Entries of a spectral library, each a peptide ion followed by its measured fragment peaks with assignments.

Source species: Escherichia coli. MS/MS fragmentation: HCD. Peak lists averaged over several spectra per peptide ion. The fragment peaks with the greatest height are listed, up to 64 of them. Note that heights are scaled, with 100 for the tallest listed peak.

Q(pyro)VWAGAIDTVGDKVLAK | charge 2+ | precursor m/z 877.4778
129.103[27] = y1-H2O
130.066[8]
130.087[9] = y1-NH3
136.076[16]
147.113[19] = y1
157.134[5]
159.092[59] = Imm-W
175.120[10]
183.114[4] = a2
187.088[16]
200.104[5] = internal AGA
200.140[4] = y2-H2O
201.124[9] = y2-NH3
217.083[4] = internal DT
218.151[20] = y2
226.120[5]
229.119[6] = internal ID
242.151[4] = internal GAI
244.131[18] = internal DK
315.146[7] = internal WAG
331.236[14] = y3
351.168[4]
369.194[8] = a3
386.184[4] = internal WAGA
397.189[68] = b3
428.216[4]
430.305[7] = y4
440.230[5] = a4
468.226[48] = b4
497.253[4] = a5
513.307[4]
523.301[4] = y10++
525.248[100] = b5
558.400[14] = y5
568.290[4] = a6
579.843[8] = y11++
584.343[7]
596.285[47] = b6
615.363[6] = y12++
643.872[17] = y13++
679.391[15] = y14++
683.413[4]
709.369[9] = b7
730.451[28] = y7
772.430[9] = y15++
784.459[4]
829.520[12] = y8
868.476[4] = parent-H2O++
930.567[24] = y9
956.508[6]
1006.503[5] = b10-H2O
1027.567[8]
1045.593[56] = y10
1069.595[5]
1141.645[4] = y11-NH3
1158.678[38] = y11
1229.714[13] = y12
1286.738[36] = y13
1357.776[10] = y14
1423.728[7] = b14
Posterior probability: 99%

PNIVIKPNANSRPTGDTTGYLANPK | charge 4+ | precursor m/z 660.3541
184.108[15] = a2
185.165[14]
200.139[16] = internal NI-CO
212.103[81] = b2
226.155[12] = y2-H2O
228.134[16] = internal NI
242.186[17] = internal IK
244.165[52] = y2
280.166[7]
313.187[4]
325.187[28] = b3
327.203[20] = internal NIV
341.182[10] = y3-NH3
358.209[13] = y3
379.233[13]
407.230[5] = b4-NH3
424.255[16] = b4
429.245[19] = y4
456.292[3]
511.234[5]
520.783[7]
537.342[7] = b5
542.331[19] = y5
619.309[5] = y12++
644.325[18]
650.805[6]
658.662[12] = y19+++
701.360[24] = y20+++
705.396[10] = y6
739.053[7] = y21+++
762.415[24] = y7
772.076[18] = y22+++
789.908[6]
809.773[25] = y23+++
829.437[6] = b16-NH3++
837.939[5]
842.444[5]
846.425[9] = y16++
847.787[31] = y24+++
863.463[6] = y8
864.455[4] = y8 isotope
865.912[3]
881.940[6] = y17++
888.474[3] = b17++
903.525[3]
930.474[7]
938.971[9]
964.509[8] = y9
967.509[15] = b19++
978.461[7]
978.983[6] = y19-NH3++
987.488[100] = y19++
1010.467[5]
1035.557[6]
1036.040[5]
1049.044[11] = b20++
1051.535[22] = y20++
1092.572[4]
1108.074[14] = y21++
1109.568[4]
1117.604[4]
1150.105[5]
1157.614[6] = y22++
1731.817[7]
Posterior probability: 99%

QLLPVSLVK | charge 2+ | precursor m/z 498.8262
70.066[25] = Imm-P
72.081[41] = Imm-V
74.061[4]
83.061[2]
84.045[8] = Imm-Q-NH3
84.081[9] = Imm-K-NH3
86.097[100] = Imm-L/I
88.040[1]
101.071[7] = a1
102.055[2]
104.053[2]
110.072[10]
113.071[4]
120.081[18]
129.066[3]
129.102[12] = y1-H2O
130.086[9] = y1-NH3
136.076[4]
141.066[3]
143.118[3]
147.113[17] = y1
159.077[6]
159.092[2]
169.133[10] = internal PV-CO
171.113[2]
173.128[3] = internal SL-CO
175.119[4]
183.149[3] = internal LP-CO
185.165[4] = internal LV-CO
196.144[13]
197.128[18] = internal PV
199.181[1]
201.123[4] = internal SL
211.144[2] = internal LP
213.160[1] = internal LV
214.155[18] = a2
224.139[14] = b2-H2O
225.123[3] = b2-NH3
240.134[5]
242.150[10] = b2
246.181[6] = y2
266.150[3] = internal PVS-H2O
276.167[1]
284.160[6] = internal PVS
321.713[12] = y6++
337.223[7] = b3-H2O
338.207[2] = b3-NH3
351.239[2]
355.234[5] = b3
359.265[2] = y3
369.250[2] = y7-H2O++
379.234[6]
398.248[1]
446.297[8] = y4
468.318[2]
489.820[7] = parent-H2O++
496.312[4] = internal PVSLV
545.366[3] = y5
602.366[3]
620.376[2] = b6-H2O
642.418[25] = y6
715.450[1]
733.461[2] = b7-H2O
755.502[6] = y7
Posterior probability: 99%

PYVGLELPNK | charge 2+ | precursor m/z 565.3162
84.045[5] = Imm-E-H2O
84.081[7] = Imm-K-NH3
86.097[100] = Imm-L/I
101.071[5]
102.055[5] = Imm-E
104.053[5]
110.072[13]
120.081[6]
124.541[6]
124.547[8]
124.556[6]
124.562[4]
124.568[13]
124.578[8]
124.585[9]
124.595[6]
129.066[9]
129.102[9] = y1-H2O
130.086[5] = y1-NH3
136.076[31] = Imm-Y
147.113[8] = y1
167.081[5]
171.113[7]
173.128[5]
175.119[4]
185.092[11]
185.165[4]
197.128[5]
199.180[25]
201.123[8]
212.103[5]
213.087[8]
213.868[7]
217.137[5]
224.103[10]
227.175[7]
229.118[10]
233.128[38] = a2
249.159[13]
254.150[5]
258.108[19]
261.123[22] = b2
296.124[11]
300.155[6] = internal GLE
301.787[6]
312.155[9]
329.182[4]
337.187[5]
353.145[7]
357.176[10]
358.208[28] = y3
395.192[8]
416.157[4]
424.220[5]
452.214[14]
466.229[6]
471.293[5] = y4
537.302[6]
547.287[6]
576.186[6]
663.366[5]
770.439[9] = y7
869.510[7]
996.545[10]
Posterior probability: 99%